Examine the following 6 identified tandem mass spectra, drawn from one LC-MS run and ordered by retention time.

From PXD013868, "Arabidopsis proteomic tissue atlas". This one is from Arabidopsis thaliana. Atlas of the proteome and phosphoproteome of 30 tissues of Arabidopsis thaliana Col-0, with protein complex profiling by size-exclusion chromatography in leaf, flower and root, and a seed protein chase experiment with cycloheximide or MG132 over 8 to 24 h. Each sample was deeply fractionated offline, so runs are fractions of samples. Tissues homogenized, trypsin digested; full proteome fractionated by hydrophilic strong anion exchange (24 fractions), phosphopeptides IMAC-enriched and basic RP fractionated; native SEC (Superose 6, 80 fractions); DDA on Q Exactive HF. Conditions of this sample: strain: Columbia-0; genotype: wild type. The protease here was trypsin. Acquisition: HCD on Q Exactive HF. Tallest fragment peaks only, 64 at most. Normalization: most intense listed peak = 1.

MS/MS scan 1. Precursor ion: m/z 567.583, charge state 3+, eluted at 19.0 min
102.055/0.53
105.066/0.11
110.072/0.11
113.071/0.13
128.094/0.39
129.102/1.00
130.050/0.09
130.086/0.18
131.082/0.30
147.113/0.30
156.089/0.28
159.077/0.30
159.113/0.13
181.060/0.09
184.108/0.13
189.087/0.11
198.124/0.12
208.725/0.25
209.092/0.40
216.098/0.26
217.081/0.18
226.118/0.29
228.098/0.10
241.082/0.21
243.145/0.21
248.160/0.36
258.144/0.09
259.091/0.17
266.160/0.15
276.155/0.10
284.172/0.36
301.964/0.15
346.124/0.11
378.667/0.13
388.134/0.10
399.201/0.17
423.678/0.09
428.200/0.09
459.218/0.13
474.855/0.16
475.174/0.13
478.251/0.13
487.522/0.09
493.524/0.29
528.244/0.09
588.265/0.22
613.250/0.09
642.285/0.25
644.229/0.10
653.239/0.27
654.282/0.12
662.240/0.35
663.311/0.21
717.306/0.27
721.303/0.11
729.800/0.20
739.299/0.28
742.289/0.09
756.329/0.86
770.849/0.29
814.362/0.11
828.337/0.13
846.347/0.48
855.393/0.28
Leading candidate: NKSEEEEVNNEDHK
Probability correct: 99%
Also possible: none
Intensity explained: 52%
Peak labels:
ion	m/z
immonium E	102.055
immonium H	110.072
b2-H2O^2	113.071
y1-H2O	129.102
y1-NH3	130.086
y1	147.113
b2-NH3	226.118
b2	243.145
y2-H2O	266.160
y2	284.172
int SEE	346.124
y6^2	378.667
int EEE	388.134
y3	399.201
b7^2	423.678
y7^2	428.200
b4	459.218
y4	528.244
b5	588.265
y10-NH3^2	613.250
y5	642.285
b6	717.306
y12^2	729.800
y6-NH3	739.299
y6	756.329
b7-H2O	828.337
b7	846.347
y7	855.393

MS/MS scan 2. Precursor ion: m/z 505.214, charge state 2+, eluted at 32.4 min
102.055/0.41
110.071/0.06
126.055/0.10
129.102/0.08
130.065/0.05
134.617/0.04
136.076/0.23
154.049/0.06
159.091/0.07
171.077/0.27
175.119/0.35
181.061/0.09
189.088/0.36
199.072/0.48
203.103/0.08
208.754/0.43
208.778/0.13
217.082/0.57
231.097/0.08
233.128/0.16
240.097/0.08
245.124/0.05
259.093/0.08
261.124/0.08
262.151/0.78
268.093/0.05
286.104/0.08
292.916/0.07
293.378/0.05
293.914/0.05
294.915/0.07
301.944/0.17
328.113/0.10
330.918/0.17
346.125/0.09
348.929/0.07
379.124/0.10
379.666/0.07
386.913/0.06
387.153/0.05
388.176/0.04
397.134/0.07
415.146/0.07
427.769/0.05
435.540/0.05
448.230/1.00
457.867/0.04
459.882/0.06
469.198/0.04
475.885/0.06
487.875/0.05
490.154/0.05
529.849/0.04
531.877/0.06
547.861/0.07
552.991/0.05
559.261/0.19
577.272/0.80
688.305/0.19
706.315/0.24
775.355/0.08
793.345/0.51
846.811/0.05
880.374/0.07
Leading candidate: ESSEEWSR
Probability correct: 99%
Also possible: none
Intensity explained: 64%
Peak labels:
ion	m/z
a1	102.055
immonium W	159.091
y1	175.119
a2	189.088
b2-H2O	199.072
b2	217.082
int EE-CO	231.097
y2-NH3	245.124
int EE	259.093
y2	262.151
b3-H2O	286.104
int SEE-H2O	328.113
int SEE	346.125
y6-H2O^2	388.176
b4-H2O	415.146
y3	448.230
y4-H2O	559.261
y4	577.272
y5-H2O	688.305
y5	706.315
y6	793.345
y7	880.374

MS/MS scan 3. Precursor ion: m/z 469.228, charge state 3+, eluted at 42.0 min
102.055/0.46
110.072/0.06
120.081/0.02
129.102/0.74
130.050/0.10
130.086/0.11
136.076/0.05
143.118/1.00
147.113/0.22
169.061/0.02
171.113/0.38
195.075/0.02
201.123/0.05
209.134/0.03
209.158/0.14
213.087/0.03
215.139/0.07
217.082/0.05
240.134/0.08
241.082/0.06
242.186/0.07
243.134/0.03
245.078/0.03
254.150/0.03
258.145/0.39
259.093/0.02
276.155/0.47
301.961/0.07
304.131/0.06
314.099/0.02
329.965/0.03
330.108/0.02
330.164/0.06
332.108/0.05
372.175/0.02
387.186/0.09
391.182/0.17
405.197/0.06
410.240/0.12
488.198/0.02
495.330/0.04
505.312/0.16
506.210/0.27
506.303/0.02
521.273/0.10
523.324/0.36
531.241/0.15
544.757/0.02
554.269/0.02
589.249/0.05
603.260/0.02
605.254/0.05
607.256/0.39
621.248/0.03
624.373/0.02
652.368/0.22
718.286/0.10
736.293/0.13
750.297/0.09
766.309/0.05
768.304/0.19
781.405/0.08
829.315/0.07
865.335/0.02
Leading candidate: EGLKLEETDDEK
Probability correct: 99%
Also possible: none
Intensity explained: 76%
Peak labels:
ion	m/z
a1	102.055
y1-H2O	129.102
y1-NH3	130.086
int GL-CO	143.118
y1	147.113
b2-H2O	169.061
int GL	171.113
int LE-CO	215.139
int TD	217.082
int EE-H2O	241.082
int LK	242.186
int LE	243.134
int DE	245.078
y2-H2O	258.145
int EE	259.093
y2	276.155
y5^2	304.131
int TDD-H2O	314.099
int TDD	332.108
int LEE	372.175
y3	391.182
b4-H2O	410.240
y4-H2O	488.198
y4	506.210
b5-H2O	523.324
y9-H2O^2	544.757
y5-H2O	589.249
y5	607.256
b6-H2O	652.368
y6-H2O	718.286
y6	736.293
b7-H2O	781.405
y7	865.335

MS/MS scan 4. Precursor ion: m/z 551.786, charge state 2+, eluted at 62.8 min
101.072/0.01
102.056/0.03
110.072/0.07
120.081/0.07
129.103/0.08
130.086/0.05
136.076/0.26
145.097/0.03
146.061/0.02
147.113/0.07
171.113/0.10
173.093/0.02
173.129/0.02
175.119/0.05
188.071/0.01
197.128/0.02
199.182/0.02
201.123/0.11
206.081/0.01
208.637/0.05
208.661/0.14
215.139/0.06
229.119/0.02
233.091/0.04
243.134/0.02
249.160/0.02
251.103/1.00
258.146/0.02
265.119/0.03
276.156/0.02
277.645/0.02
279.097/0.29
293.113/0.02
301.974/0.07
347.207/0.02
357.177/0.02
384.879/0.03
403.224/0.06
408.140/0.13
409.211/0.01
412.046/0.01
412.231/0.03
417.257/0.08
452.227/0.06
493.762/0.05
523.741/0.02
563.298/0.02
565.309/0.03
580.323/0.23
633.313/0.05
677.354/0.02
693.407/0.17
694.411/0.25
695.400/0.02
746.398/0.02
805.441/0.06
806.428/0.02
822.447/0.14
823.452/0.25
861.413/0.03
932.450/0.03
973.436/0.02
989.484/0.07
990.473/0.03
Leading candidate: LGADIEDIEK
Probability correct: 90%
Also possible: none
Intensity explained: 12%
Peak labels:
ion	m/z
immonium E	102.056
y1-H2O	129.103
y1-NH3	130.086
y1	147.113
b2	171.113
y2-H2O	258.146
y2	276.156
b4	357.177
y5	633.313
y6	746.398
y7	861.413
y8	932.450
y9	989.484

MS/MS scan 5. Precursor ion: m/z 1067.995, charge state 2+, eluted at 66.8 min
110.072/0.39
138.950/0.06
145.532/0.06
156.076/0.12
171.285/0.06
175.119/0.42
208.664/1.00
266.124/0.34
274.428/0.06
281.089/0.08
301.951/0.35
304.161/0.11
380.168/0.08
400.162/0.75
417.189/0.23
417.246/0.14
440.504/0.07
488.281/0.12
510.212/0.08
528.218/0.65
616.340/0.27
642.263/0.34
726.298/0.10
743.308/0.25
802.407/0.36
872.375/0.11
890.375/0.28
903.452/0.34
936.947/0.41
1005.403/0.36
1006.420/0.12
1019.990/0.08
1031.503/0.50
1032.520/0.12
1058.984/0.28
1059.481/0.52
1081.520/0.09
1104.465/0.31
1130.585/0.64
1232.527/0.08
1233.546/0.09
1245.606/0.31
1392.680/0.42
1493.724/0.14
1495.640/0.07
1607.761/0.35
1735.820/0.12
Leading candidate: FDHQNTFDVQTGEQALER
Probability correct: 99%
Also possible: none
Intensity explained: 77%
Peak labels:
ion	m/z
immonium H	110.072
y1	175.119
int HQ	266.124
y2	304.161
int HQN	380.168
b3	400.162
y3	417.246
y4	488.281
b4-H2O	510.212
b4	528.218
y5	616.340
b5	642.263
b6	743.308
y7	802.407
b7-H2O	872.375
b7	890.375
y8	903.452
y16^2	936.947
b8	1005.403
y9	1031.503
precursor-H2O^2	1058.984
precursor-NH3^2	1059.481
b9	1104.465
y10	1130.585
b10	1232.527
y11	1245.606
y12	1392.680
y13	1493.724
y14	1607.761
y15	1735.820

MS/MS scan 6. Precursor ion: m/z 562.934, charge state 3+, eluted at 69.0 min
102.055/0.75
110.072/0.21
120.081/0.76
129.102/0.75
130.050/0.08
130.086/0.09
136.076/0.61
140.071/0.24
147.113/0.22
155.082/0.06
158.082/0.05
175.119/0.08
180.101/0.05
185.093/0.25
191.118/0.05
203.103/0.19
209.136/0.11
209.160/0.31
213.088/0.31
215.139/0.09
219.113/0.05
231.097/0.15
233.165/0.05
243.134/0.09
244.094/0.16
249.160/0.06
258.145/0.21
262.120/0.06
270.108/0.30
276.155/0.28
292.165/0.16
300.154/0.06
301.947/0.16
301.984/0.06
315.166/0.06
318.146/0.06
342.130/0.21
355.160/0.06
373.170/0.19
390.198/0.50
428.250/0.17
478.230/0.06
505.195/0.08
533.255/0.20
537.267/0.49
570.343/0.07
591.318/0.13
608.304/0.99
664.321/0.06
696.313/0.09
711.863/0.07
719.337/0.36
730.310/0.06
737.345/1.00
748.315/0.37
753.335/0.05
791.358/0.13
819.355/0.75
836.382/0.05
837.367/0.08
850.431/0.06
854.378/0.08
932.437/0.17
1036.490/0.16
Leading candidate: ETEYKDALEAFNEK
Probability correct: 99%
Also possible: none
Intensity explained: 77%
Peak labels:
ion	m/z
a1	102.055
immonium F	120.081
y1-H2O	129.102
y1-NH3	130.086
immonium Y	136.076
y1	147.113
int AF-CO	191.118
a2	203.103
b2-H2O	213.088
int LE-CO	215.139
int AF	219.113
b2	231.097
int LE	243.134
int NE	244.094
y2-H2O	258.145
int FN	262.120
y2	276.155
int YK	292.165
int DAL	300.154
int KDA	315.166
b3-H2O	342.130
y3-NH3	373.170
y3	390.198
int KDAL	428.250
int YKDA	478.230
b4-H2O	505.195
y4	537.267
y5	608.304
y6-H2O	719.337
y6	737.345
b6-H2O	748.315
b7-H2O	819.355
b7	837.367
y7	850.431
b8-H2O	932.437
y9	1036.490